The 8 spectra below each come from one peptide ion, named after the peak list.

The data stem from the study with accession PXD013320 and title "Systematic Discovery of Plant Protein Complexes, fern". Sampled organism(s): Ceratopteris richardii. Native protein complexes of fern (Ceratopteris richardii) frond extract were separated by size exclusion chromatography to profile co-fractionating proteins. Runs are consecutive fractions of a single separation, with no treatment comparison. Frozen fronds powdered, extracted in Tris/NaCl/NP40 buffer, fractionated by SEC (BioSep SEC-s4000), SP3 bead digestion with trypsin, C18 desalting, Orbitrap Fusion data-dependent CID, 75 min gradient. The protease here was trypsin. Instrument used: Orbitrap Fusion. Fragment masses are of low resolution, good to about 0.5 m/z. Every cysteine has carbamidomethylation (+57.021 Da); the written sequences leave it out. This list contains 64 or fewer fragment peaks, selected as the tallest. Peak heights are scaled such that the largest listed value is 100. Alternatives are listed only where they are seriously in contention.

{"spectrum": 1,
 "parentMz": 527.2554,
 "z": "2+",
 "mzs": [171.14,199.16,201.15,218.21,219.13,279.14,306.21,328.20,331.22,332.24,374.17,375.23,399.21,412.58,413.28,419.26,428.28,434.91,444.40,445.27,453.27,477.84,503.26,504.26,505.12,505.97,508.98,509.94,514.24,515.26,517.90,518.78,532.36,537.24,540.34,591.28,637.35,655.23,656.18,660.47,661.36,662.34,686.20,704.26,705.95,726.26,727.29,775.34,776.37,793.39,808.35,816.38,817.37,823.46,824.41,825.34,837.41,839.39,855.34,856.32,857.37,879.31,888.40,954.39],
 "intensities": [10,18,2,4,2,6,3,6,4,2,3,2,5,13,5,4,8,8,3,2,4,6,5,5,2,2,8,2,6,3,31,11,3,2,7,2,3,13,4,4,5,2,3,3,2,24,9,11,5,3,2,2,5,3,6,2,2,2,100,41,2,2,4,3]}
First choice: VVEADSFMR
ID confidence: high, 99%
Peak identities:
306.21 y2
453.27 y3
540.34 y4
655.23 y5
726.26 y6
855.34 y7
954.39 y8
199.16 b2
328.20 b3
399.21 b4
514.24 b5
879.31 b8
637.35 y5-H2O
837.41 y7-H2O
171.14 a2
517.90 precursor-H2O++
656.18 y5 13C
727.29 y6 13C
856.32 y7 13C

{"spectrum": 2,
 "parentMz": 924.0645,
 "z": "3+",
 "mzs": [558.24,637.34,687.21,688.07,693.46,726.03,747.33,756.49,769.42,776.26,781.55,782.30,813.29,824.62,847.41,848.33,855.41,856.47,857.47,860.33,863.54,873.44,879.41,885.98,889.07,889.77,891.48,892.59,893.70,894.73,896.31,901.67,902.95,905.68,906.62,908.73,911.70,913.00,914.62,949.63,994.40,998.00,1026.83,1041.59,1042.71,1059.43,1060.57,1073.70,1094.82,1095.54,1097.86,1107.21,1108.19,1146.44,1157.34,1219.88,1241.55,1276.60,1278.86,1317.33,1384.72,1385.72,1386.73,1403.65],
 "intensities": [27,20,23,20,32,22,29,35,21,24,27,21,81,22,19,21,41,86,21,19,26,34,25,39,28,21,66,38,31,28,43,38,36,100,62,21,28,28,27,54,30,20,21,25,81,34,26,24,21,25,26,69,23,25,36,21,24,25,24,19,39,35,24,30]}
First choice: DVDEVESVDASIDDGETDNGAAQSGFK
ID confidence: fairly high, 90%
Peak identities:
637.34 y6
879.41 y9
994.40 y10
1095.54 y11
756.49 y15++
813.29 y16++
856.47 y17++
949.63 y19++
1042.71 y21++
1107.21 y22++
1278.86 y25++
558.24 b5
687.21 b6
873.44 b8
1059.43 b10
1146.44 b11
889.07 b17++
855.41 b8-H2O
1241.55 b12-H2O
747.33 y8-H2O or y15-H2O++
1060.57 b10 13C

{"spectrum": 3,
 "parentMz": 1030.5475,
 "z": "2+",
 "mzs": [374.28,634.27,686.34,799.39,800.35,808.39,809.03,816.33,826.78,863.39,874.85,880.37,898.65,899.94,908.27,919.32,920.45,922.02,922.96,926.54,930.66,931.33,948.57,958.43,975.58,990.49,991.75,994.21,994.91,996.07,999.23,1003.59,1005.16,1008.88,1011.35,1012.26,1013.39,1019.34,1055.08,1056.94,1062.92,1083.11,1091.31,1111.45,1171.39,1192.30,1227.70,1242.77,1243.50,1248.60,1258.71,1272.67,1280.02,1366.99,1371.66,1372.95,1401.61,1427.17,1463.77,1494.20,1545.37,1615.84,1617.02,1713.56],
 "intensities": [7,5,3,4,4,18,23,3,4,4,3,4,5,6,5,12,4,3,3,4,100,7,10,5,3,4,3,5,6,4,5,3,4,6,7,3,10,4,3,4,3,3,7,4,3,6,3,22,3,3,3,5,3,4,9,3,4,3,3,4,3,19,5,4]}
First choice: SLPFPFEPILGLDGTGPFR
ID confidence: fairly high, 90%
Peak identities:
634.27 y6
919.32 y9
1242.77 y12
1371.66 y13
686.34 y13++
1615.84 y15
808.39 y15++
930.66 y17++
920.45 y9 13C
1617.02 y15 13C

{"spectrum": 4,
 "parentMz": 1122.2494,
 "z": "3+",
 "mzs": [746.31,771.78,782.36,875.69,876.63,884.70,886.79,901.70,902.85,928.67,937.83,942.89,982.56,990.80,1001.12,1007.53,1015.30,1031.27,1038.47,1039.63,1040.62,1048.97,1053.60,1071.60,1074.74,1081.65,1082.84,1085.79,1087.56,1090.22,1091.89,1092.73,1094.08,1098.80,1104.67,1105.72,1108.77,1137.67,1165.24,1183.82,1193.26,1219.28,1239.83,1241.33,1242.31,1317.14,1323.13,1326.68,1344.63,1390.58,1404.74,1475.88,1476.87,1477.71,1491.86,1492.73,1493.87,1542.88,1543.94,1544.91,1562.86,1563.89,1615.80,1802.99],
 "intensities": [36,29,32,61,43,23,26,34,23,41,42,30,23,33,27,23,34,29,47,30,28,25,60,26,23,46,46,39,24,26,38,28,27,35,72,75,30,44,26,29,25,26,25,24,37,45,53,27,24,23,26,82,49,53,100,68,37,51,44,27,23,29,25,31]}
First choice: IPQAHNVGVTSVSWSPAAAPGSLVGPYYSPVQK
ID confidence: fairly high, 90%
Peak identities:
1137.67 y10
1491.86 y14
1562.86 y15
901.70 y18++
1081.65 y21++
1104.67 b11
1563.89 b15
1802.99 b18
937.83 b19++
1241.33 b26++
1323.13 b27++
1087.56 b11-NH3
1183.82 b25-H2O++
1038.47 y9 or y20++
1492.73 y14 13C

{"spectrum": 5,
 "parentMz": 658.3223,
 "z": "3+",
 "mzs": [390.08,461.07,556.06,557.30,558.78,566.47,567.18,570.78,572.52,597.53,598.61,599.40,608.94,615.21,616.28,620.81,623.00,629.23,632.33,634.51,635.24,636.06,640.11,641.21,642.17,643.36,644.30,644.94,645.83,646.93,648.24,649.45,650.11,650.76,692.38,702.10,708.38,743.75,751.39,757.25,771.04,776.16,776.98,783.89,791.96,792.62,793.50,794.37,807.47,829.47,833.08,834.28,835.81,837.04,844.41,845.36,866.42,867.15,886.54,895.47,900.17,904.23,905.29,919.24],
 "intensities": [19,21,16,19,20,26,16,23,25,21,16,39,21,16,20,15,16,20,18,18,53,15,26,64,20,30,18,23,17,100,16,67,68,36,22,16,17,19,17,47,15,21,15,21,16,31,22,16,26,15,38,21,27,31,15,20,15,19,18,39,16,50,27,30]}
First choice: DGLFGGHVIMLGADEASQR
ID confidence: high, 99%
Peak identities:
390.08 y3
461.07 y4
776.16 y7
833.08 y8
771.04 y15++
844.41 y16++
570.78 b11++
599.40 b12++
635.24 b13++
692.38 b14++
757.25 b15++
792.62 b16++
900.17 b18++

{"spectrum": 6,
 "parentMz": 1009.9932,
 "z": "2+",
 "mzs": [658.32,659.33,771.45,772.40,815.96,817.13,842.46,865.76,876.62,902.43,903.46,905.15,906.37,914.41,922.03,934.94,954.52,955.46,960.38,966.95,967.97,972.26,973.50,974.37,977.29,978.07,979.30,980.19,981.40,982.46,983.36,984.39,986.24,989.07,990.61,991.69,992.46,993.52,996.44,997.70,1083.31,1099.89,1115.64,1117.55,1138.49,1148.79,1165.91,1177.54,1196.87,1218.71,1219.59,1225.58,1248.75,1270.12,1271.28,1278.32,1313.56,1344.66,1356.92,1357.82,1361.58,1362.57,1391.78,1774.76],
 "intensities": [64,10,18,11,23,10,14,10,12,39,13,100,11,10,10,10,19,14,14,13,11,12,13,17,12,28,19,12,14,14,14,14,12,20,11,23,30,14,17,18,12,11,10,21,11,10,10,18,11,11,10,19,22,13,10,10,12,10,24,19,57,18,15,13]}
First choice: LGQDDVEM(+15.99)CIALPSDVLK
ID confidence: fairly high, 90%
Peak identities:
658.32 y6
771.45 y7
842.46 y8
1115.64 y10
1391.78 y12
1177.54 b10
1361.58 b12
1344.66 b12-NH3
659.33 y6 13C
772.40 y7 13C
1362.57 b12 13C

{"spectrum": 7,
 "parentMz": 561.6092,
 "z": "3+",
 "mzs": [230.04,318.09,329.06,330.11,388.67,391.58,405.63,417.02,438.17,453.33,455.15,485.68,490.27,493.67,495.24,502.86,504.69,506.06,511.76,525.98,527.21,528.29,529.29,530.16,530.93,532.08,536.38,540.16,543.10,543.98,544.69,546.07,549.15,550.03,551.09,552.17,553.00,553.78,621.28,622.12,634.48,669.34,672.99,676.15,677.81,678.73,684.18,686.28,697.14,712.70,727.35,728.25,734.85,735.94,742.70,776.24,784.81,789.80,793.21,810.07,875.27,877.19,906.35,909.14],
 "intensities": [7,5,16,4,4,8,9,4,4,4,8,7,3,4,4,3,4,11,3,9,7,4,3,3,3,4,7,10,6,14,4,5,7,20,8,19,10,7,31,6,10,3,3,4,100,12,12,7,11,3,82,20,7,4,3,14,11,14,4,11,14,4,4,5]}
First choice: NDVLDGVFESTPPHR
ID confidence: fairly high, 90%
Peak identities:
506.06 y4
621.28 y11++
677.81 y12++
727.35 y13++
784.81 y14++
230.04 b2
329.06 b3
540.16 b5-NH3

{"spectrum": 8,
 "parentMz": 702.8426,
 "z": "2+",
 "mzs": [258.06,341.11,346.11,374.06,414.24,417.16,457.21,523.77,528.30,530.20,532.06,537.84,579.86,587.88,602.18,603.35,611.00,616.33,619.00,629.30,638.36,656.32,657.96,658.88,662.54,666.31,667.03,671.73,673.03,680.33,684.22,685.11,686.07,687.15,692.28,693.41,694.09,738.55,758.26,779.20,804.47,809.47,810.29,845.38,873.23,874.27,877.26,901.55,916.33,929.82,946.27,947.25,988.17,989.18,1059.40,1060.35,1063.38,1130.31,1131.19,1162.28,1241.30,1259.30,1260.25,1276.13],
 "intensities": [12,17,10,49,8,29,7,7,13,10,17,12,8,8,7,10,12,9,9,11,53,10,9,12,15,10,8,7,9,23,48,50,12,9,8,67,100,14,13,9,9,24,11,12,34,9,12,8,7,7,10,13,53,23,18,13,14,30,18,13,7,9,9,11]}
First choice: ERIEMVDDAAQK
ID confidence: high, 99%
Peak identities:
346.11 y3
417.16 y4
532.06 y5
374.06 y7++
877.26 y8
638.36 y11++
528.30 b4
758.26 b6
873.23 b7
988.17 b8
1059.40 b9
1130.31 b10
1241.30 b11-NH3
258.06 a2
694.09 precursor-H2O++
874.27 b7 13C
989.18 b8 13C
1060.35 b9 13C
1131.19 b10 13C